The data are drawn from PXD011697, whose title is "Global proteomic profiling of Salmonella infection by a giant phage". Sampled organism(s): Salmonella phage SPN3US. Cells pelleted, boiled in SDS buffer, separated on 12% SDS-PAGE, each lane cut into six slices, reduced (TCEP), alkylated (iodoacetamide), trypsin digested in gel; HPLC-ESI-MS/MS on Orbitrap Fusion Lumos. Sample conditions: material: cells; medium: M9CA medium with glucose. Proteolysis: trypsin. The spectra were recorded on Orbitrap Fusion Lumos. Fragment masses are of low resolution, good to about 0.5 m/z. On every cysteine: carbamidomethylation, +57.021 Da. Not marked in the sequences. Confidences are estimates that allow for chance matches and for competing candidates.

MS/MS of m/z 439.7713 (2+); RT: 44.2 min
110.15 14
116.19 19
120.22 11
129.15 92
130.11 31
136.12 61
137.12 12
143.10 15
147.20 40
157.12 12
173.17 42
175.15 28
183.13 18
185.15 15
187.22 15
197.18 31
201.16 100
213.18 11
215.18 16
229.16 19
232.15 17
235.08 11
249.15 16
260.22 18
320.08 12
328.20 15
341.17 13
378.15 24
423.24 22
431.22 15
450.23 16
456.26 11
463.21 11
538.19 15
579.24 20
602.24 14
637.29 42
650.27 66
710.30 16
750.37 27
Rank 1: KIVDYLK
P(correct): 0.99
Modified residues: none
Molecular formula: C42H71N9O11
Monoisotopic mass: 877.5273 Da
Mass error: +0.8 ppm
Share of listed intensity explained: 35%
Bond coverage: 6 of 6
Precursor neutral mass: 877.528 Da
Residues whose order the peaks leave open: none
Fragment assignments:
y(1)-H2O	129.15
immonium Y	136.12
y(5)	637.29
y(1)	147.20
y(6)	750.37
y(3)	423.24
y(2)	260.22
y(4)	538.19
b(5)-NH3	602.24
b(3)	341.17
b(4)	456.26